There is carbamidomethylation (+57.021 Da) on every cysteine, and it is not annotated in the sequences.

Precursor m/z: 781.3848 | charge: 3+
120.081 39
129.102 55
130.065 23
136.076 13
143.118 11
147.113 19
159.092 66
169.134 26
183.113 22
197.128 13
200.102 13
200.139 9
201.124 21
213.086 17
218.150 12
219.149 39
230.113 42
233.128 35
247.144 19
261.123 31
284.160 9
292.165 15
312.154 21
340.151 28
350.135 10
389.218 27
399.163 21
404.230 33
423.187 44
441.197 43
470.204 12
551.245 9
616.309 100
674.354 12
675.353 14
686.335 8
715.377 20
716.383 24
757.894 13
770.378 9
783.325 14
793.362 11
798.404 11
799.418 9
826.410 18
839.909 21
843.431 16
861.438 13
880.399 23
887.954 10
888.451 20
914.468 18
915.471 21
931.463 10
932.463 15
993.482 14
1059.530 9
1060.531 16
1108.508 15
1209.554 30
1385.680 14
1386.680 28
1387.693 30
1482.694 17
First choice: [-17.0265]-QEVTQPYKPSTWAQVPDWAK
Estimated confidence: very strong, 99%
Modifications: cyclisation to pyroglutamate on the N-terminus
Chemical formula: C109H156N26O32
Calculated monoisotopic mass: 2341.1379 Da
Share of listed intensity explained: 49%
Bond coverage: 10 of 19
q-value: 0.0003
Ion assignments:
120.081 39 unassigned
129.102 55 y1-H2O
130.065 23 unassigned
136.076 13 imm Y
143.118 11 unassigned
147.113 19 y1
159.092 66 imm W
169.134 26 unassigned
183.113 22 unassigned
197.128 13 unassigned
200.102 13 unassigned
200.139 9 y2-H2O
201.124 21 y2-NH3
213.086 17 a2
218.150 12 y2
219.149 39 unassigned
230.113 42 unassigned
233.128 35 unassigned
247.144 19 unassigned
261.123 31 unassigned
284.160 9 unassigned
292.165 15 unassigned
312.154 21 a3
340.151 28 b3
350.135 10 unassigned
389.218 27 internal PYK
399.163 21 internal PDW
404.230 33 y3
423.187 44 b4-H2O
441.197 43 b4
470.204 12 internal PDWA
551.245 9 b5-H2O
616.309 100 y5
674.354 12 internal PYKPST
675.353 14 unassigned
686.335 8 unassigned
715.377 20 y6
716.383 24 unassigned
757.894 13 unassigned
770.378 9 unassigned
783.325 14 unassigned
793.362 11 unassigned
798.404 11 unassigned
799.418 9 unassigned
826.410 18 y7-NH3
839.909 21 unassigned
843.431 16 y7
861.438 13 unassigned
880.399 23 unassigned
887.954 10 unassigned
888.451 20 unassigned
914.468 18 y8
915.471 21 unassigned
931.463 10 unassigned
932.463 15 unassigned
993.482 14 y17-NH3++
1059.530 9 unassigned
1060.531 16 unassigned
1108.508 15 unassigned
1209.554 30 unassigned
1385.680 14 y12
1386.680 28 unassigned
1387.693 30 unassigned
1482.694 17 b13-NH3

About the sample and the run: The protease here was trypsin. Spectra were acquired by HCD fragmentation; the instrument was Q Exactive Plus.